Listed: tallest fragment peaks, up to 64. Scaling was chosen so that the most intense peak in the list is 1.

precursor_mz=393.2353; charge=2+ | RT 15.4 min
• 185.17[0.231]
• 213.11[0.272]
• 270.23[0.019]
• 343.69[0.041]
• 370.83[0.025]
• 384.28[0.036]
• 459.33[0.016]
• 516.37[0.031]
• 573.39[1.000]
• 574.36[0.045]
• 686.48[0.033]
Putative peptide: VLGGGQVR
Posterior probability: 0.99
Not ruled out: nothing close
Modifications: none
Elemental formula: C33H60N12O10
Error: +0.6 ppm
Intensity explained: 96%
Bonds covered: 4 of 7
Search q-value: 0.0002
Order not shown by the fragments: G5-R8
Annotation: y_4 = 459.33; y_5 = 516.37; y_6 = 573.39; y_7 = 686.48; y_7(2+) = 343.69; b_2 = 213.11; b_3 = 270.23; a_2 = 185.17; y_6+i = 574.36

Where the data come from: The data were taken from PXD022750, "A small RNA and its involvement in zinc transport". This one is from Haloferax volcanii. The sample: strain: H66; genotype: wild type; material: cells; extract: cytosolic fraction; medium: Hv-Ca medium with uracil; time: exponential phase (OD650 0.6-0.74). Digestion enzyme: trypsin. Run on LTQ Orbitrap Velos, fragmented with CID. Fragment tolerance: 0.5 m/z.